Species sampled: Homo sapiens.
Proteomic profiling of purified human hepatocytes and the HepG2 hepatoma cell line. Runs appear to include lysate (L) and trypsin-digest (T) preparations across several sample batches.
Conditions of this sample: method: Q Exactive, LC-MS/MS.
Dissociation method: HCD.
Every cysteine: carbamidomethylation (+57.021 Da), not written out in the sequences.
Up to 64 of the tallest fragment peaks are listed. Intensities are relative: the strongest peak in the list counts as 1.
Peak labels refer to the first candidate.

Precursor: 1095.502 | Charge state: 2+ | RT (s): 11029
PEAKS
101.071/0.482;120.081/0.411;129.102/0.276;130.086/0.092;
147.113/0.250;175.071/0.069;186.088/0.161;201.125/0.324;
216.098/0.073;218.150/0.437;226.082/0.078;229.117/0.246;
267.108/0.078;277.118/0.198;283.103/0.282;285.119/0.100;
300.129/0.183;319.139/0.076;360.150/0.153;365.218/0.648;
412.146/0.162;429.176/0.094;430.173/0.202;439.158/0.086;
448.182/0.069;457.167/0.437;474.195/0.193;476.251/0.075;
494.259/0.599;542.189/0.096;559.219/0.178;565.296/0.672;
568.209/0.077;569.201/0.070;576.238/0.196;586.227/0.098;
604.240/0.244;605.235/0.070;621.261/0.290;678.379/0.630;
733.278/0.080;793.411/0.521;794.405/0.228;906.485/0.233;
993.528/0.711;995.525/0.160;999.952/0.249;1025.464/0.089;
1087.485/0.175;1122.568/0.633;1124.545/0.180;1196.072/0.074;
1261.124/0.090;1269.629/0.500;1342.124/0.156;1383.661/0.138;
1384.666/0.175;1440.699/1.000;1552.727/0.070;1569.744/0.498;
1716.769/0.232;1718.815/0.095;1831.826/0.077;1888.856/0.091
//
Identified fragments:
- y13, 1440.699
- y9, 993.528
- y5, 565.296
- y3, 365.218
- y10, 1122.568
- y6, 678.379
- y4, 494.259
- y7, 793.411
- y11, 1269.629
- y14, 1569.744
- imm(Q), 101.071
- b5-17, 457.167
- y2, 218.150
- imm(F), 120.081
- y2-17, 201.125
- b6, 621.261
- y1-18, 129.102
- y1, 147.113
- y18-17^2, 999.952
- int. LD, 229.117
- b6-17, 604.240
- y8, 906.485
- int. FE, 277.118
- b5, 474.195
- int. QGN, 300.129
- y12 isotope, 1384.666
- int. QG, 186.088
- b4, 360.150
- y12, 1383.661
- b3-18, 285.119
- y1-17, 130.086
- b7-17, 733.278
- int. GNF, 319.139
- y4-18, 476.251
- int. SQ, 216.098
- y14-17, 1552.727
- int. GNFE, 448.182
- b2, 175.071
Best candidate: SSQGNFEGNFESLDLAEFAK (secure, 99%)
Calculated mass: 2188.9913 Da | Protein's organism: Homo sapiens